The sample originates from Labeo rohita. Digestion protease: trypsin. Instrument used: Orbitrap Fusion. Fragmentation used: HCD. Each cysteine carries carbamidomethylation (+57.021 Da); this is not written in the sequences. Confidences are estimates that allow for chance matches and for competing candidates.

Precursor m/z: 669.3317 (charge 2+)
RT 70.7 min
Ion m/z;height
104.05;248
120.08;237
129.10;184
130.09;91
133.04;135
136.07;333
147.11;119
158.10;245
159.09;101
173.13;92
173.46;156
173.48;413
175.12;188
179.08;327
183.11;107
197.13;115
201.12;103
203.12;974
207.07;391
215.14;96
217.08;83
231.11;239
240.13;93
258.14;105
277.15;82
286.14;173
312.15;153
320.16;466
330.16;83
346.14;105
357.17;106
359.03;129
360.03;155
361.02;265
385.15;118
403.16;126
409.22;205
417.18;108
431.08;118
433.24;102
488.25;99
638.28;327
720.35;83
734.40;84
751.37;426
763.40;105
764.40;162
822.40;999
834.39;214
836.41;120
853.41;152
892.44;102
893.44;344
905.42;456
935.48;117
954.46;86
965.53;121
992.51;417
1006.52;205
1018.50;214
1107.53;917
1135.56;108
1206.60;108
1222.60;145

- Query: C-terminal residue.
  R, arginine.

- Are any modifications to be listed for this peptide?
  No, there is none to report.

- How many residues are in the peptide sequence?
  Number of residues: 12.

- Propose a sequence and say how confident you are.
  MVDGLAINDFSR - near certain

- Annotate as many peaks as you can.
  {"104.05": "imm(M)", "120.08": "imm(F)", "175.12": "y1", "203.12": "a2", "231.11": "b2", "286.14": "internal DGL", "346.14": "b3", "357.17": "internal DGLA", "385.15": "b4-H2O", "403.16": "b4", "409.22": "y3", "638.28": "y5", "751.37": "y6", "822.40": "y7", "935.48": "y8", "992.51": "y9", "1107.53": "y10", "1206.60": "y11"}